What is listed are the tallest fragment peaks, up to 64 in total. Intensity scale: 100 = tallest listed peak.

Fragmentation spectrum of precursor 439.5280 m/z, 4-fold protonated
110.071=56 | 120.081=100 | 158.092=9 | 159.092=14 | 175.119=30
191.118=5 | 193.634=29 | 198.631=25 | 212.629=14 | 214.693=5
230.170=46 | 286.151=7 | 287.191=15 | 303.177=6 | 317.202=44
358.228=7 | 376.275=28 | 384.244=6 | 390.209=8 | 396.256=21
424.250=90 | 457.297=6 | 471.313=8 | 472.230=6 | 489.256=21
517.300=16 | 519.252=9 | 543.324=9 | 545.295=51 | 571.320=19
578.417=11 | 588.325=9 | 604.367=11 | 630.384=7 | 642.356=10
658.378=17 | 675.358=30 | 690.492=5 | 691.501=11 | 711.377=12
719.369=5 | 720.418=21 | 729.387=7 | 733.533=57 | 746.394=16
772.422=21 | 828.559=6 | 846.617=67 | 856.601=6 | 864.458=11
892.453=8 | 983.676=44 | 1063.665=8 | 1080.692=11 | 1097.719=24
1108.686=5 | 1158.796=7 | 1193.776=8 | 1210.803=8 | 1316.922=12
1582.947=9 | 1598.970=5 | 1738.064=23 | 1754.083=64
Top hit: [TMT6plex]-SPMLNHLK[TMT6plex]K[TMT6plex] 0.99
Modified residues: a TMT 6/10/11-plex tag on the N-terminus, a TMT 6/10/11-plex tag on K8 and a TMT 6/10/11-plex tag on K9
Order taken from the database: P2-M3
Peak annotations:
- 376.275: y1 +K[TMT6plex]
- 733.533: y2 +K[TMT6plex]
- 846.617: y3 +L
- 983.676: y4 +H
- 1097.719: y5 +N
- 1210.803: y6 +L
- 317.202: b1 +[TMT6plex]-S
- 545.295: b3 +PM
- 658.378: b4 +L
- 772.422: b5 +N
- 1080.692: y5-NH3
- 1193.776: y6-NH3
- 892.453: b6-NH3
- 517.300: a3
- 630.384: a4
- 110.071: imm. H
- 230.170: intact tag

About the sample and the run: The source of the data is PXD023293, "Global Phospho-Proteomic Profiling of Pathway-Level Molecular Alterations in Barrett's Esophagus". The sample is from Homo sapiens. Recorded for this sample: material: esophageal biopsy; multiplexed: Barrett's esophagus, paired adjacent normal and non-Barrett's control biopsies. The digesting enzyme was trypsin. Acquisition was done on Q Exactive HF-X. These are deconvoluted peaks, so an ion of higher charge, the precursor included, can appear at its 1+ m/z.